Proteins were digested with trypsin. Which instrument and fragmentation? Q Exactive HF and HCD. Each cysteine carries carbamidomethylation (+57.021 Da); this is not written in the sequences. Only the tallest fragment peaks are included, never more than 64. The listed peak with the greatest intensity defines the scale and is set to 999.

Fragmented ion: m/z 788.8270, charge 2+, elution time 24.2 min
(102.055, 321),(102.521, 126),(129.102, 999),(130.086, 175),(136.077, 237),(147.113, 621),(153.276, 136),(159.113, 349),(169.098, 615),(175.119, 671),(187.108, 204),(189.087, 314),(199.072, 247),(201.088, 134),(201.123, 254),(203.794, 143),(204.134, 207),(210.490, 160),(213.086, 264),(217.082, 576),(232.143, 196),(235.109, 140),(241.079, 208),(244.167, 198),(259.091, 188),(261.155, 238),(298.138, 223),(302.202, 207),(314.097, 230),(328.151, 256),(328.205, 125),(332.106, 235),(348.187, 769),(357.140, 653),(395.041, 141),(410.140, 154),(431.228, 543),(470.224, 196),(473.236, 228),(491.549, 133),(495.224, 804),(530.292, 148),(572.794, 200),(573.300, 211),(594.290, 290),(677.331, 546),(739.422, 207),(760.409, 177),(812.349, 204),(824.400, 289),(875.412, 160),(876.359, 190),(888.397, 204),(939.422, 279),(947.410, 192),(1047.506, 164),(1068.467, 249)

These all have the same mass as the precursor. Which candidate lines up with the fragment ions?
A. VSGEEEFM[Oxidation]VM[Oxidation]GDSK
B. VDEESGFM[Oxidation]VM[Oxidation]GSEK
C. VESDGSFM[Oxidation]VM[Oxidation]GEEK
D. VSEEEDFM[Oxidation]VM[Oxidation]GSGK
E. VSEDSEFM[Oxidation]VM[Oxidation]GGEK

Result: D, VSEEEDFM[Oxidation]VM[Oxidation]GSGK.

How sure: very high
Labelled peaks: 102.055 = immonium E, 129.102 = y1-H2O, 130.086 = y1-NH3, 147.113 = y1, 159.113 = a2, 169.098 = b2-H2O, 187.108 = b2, 204.134 = y2, 298.138 = b3-H2O, 348.187 = y4, 410.140 = int DFM[Oxidation], 431.228 = y5-CH4SO, 495.224 = y5, 530.292 = y6-CH4SO, 594.290 = y6, 677.331 = y7-CH4SO, 824.400 = y8-CH4SO, 888.397 = y8, 939.422 = y9-CH4SO, 1068.467 = y10-CH4SO